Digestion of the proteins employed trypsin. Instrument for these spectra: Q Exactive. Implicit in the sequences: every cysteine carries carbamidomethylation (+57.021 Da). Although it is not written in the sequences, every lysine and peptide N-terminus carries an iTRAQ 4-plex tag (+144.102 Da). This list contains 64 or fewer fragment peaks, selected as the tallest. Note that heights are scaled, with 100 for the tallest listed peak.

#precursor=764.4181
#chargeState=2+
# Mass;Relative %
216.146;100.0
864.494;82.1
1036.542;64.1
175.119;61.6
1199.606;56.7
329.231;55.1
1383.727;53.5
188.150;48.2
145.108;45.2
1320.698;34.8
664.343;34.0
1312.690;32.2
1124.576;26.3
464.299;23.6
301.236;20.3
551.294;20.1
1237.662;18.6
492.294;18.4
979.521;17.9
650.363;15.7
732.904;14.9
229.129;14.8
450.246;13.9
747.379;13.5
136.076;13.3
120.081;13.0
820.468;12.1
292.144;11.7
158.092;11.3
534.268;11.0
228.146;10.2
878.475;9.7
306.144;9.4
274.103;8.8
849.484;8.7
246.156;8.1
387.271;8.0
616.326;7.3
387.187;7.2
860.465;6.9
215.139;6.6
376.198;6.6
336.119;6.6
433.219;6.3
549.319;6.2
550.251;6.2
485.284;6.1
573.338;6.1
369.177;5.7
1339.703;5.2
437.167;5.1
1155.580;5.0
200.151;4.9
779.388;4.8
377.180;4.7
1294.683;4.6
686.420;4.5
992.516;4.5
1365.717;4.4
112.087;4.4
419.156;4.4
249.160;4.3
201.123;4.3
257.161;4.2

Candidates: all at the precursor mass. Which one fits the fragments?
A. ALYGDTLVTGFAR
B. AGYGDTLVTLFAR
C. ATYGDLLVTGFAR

(A)

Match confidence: 0.99
Annotated peaks: 216.15 (b1+), 864.49 (y8+), 1036.54 (y10+), 175.12 (y1+), 1199.61 (y11+), 329.23 (b2+), 188.15 (a1+), 145.11 (whole tag), 664.34 (b5+), 1312.69 (y12+), 464.30 (a3+), 301.24 (a2+), 551.29 (y5+), 492.29 (b3+), 979.52 (y9+), 650.36 (y6+), 229.13 (y2-NH3+), 450.25 (y4+), 747.38 (b6-H2O+), 136.08 (Imm-Y), 120.08 (Imm-F), 158.09 (y1-NH3+), 534.27 (y5-NH3+), 228.15 (y2-H2O+), 878.48 (b7+), 306.14 (internal TGF), 274.10 (internal GDT), 246.16 (y2+), 387.19 (internal GDTL), 860.47 (b7-H2O+), 215.14 (internal TL), 376.20 (y3-NH3+), 336.12 (internal YGD), 433.22 (y4-NH3+), 549.32 (b4+), 437.17 (internal YGDT), 377.18 (internal TGFA), 1294.68 (y12-H2O+), 112.09 (Imm-R-NH3), 201.12 (internal VT)